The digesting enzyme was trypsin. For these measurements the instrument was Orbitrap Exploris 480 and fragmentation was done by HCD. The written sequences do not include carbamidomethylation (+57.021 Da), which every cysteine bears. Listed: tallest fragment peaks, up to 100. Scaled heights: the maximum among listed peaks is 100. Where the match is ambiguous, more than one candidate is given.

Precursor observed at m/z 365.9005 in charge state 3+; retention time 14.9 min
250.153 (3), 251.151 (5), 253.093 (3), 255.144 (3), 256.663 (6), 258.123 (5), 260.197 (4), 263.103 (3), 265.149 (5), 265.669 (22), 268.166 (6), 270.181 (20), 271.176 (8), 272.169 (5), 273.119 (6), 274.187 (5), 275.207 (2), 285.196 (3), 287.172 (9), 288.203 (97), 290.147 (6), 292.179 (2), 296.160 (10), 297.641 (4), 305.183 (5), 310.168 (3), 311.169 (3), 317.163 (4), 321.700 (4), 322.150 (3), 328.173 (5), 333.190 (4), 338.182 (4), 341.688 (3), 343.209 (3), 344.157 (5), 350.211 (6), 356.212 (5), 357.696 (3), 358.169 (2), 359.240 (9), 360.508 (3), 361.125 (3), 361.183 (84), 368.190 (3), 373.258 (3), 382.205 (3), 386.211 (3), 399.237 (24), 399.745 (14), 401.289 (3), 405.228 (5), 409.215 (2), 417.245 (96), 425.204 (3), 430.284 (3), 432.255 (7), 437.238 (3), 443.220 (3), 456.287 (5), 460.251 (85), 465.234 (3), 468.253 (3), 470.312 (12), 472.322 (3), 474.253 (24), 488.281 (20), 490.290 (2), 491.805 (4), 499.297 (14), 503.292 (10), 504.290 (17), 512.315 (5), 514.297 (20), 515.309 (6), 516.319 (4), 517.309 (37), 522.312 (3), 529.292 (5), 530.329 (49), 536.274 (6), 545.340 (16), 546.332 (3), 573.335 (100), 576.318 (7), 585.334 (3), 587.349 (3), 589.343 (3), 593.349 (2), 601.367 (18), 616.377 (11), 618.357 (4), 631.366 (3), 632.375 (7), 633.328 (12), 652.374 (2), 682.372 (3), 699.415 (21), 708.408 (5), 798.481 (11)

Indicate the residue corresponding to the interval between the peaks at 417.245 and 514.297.
The residue matching the gap of 97.052 is proline (P), residue mass 97.053.

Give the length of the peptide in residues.
Residues: 11.

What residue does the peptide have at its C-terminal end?
K = lysine.

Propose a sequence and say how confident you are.
LAIVGKPNVGK (very high)

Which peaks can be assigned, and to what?
417.245 -> y4 | 514.297 -> y5 | 321.700 -> y6^2 | 699.415 -> y7 | 350.211 -> y7^2 | 798.481 -> y8 | 399.745 -> y8^2 | 456.287 -> y9^2 | 491.805 -> y10^2 | 399.237 -> y4-H2O

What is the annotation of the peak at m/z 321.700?
Identity of m/z 321.700: y6^2 - the last 6 residues (KPNVGK), charge 2+.

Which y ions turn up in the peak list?
y4, y5, y6, y7, y8, y9 and y10.

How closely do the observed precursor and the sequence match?
Error in ppm: -1.4 (calculated m/z 365.9010).